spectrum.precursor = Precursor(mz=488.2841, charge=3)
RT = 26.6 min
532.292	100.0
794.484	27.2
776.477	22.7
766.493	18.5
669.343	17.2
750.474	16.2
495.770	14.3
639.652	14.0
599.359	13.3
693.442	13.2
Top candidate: RPVIGGLTHPYPR
Match probability: 80%
Peak annotations: y4 at 532.29; y5 at 669.34; b7 at 693.44; a8 at 766.49; b8-H2O at 776.48; b8 at 794.48

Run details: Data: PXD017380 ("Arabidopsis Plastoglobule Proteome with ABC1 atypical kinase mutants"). This one is from Arabidopsis thaliana. Sample conditions: strain: Col-0; time: 2.5 weeks growth; medium: soil, 16 hour photoperiod. Digestion protease: trypsin. Data were collected on Q Exactive.